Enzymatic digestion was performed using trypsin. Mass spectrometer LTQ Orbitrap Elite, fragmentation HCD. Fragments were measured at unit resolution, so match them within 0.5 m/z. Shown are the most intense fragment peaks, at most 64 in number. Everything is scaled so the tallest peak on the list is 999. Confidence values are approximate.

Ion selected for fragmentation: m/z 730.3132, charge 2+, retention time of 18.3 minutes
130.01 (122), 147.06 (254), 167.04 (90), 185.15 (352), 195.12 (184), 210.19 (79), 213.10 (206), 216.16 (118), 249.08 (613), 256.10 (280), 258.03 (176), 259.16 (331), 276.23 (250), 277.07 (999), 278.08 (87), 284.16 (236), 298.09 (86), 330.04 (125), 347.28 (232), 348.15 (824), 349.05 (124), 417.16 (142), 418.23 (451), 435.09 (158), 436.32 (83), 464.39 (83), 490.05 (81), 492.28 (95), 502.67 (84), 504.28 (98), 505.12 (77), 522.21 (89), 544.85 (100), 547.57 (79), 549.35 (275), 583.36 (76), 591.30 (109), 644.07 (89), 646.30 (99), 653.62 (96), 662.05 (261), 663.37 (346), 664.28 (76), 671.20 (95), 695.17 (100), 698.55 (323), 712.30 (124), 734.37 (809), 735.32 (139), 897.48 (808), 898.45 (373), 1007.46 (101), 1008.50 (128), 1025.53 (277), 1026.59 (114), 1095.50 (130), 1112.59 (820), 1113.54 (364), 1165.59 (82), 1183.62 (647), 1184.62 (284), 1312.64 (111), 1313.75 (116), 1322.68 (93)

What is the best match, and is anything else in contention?
- M(ox)EASQYANMAAEK (confidence 0.99)

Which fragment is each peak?
147.06 is y(1), 276.23 is y(2), 347.28 is y(3), 418.23 is y(4), 549.35 is y(5), 663.37 is y(6), 734.37 is y(7), 897.48 is y(8), 1025.53 is y(9), 1112.59 is y(10), 1183.62 is y(11), 1312.64 is y(12), 277.07 is b(2), 348.15 is b(3), 435.09 is b(4), 1008.50 is y(9)-NH3, 1165.59 is y(11)-H2O, 583.36 is y(11)-H2O^2, 259.16 is b(2)-H2O, 417.16 is b(4)-H2O, 249.08 is a(2), 1095.50 is b(10)-H2O or y(10)-NH3, 664.28 is y(6) iso1, 735.32 is y(7) iso1, 898.45 is y(8) iso1, 1026.59 is y(9) iso1

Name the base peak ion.
At m/z 277.07 the ion is b(2), which denotes the first 2 residues (ME), charge 1+.

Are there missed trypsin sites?
None present.